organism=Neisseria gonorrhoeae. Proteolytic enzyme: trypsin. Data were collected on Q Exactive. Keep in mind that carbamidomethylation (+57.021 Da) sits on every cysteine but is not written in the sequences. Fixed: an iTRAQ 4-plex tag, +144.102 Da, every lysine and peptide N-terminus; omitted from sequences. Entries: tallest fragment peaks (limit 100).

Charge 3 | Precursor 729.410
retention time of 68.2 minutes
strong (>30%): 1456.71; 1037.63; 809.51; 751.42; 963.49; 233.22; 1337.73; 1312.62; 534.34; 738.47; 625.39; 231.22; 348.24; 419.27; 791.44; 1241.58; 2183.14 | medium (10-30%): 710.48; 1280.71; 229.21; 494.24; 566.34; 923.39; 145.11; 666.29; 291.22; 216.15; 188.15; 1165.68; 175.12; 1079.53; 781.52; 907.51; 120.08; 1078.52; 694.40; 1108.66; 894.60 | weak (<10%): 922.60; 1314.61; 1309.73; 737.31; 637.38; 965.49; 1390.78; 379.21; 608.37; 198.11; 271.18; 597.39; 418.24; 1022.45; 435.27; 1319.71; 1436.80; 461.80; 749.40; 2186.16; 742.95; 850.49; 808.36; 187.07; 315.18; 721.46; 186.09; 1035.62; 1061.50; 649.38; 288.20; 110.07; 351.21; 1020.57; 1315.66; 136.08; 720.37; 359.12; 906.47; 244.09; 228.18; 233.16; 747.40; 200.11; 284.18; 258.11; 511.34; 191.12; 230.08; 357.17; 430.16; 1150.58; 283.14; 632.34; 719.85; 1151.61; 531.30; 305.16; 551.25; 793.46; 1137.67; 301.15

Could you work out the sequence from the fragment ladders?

The precursor's neutral mass is 2185.208 Da, given m/z 729.410 and charge 3+.

y ladder as read from the C-terminus, with water plus a proton (19.018) as the base:
y1 291.22: +272.20 = K(+144.10)
y2 348.24: +57.02 = G
y3 419.27: +71.03 = A
y4 566.34: +147.07 = F
y5 637.38: +71.04 = A
y6 694.40: +57.02 = G
y7 751.42: +57.02 = G
y8 850.49: +99.07 = V
y9 907.51: +57.02 = G
Difference between MH+ and the last y ion: 1278.71 = unidentified residues

b ladder, read from the N-terminal end, beginning with a proton (1.007):
b(n) 511.34: +510.33 = unidentified residues
b(n) 625.39: +114.05 = N
b(n) 738.47: +113.08 = L/I
b(n) 809.51: +71.04 = A
b(n) 922.60: +113.09 = L/I
b(n) 1037.63: +115.03 = D
b(n) 1108.66: +71.03 = A
b(n) 1165.68: +57.02 = G

From b 1165.68, y 907.51 and the neutral mass: 114.03 = N

Together the steps give [gap 510.33]NLALDAGNGVGGAFAGK, with each open stretch written as its mass. Mass does not tell L from I, so L stands for either.

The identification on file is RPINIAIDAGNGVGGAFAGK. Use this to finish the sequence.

The gap of 510.33 is (+144.10)-RPI, calculated 510.340.
Total: 2185.221 Da calculated, 2185.208 Da from the precursor.

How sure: 90%
Fragment annotation: b8 1037.63; b6 809.51; y7 751.42; b5 738.47; b4 625.39; y2 348.24; y3 419.27; a5 710.48; y4 566.34; cleaved tag 145.11; y1 291.22; b10 1165.68; a6 781.52; y9 907.51; immonium F 120.08; y6 694.40; b9 1108.66; a7 894.60; b7 922.60; y5 637.38; b4-NH3 608.37; a4 597.39; b7²⁺ 461.80; y8 850.49; b5-NH3 721.46; int(GGA) 186.09; int(DAG) 244.09; b3 511.34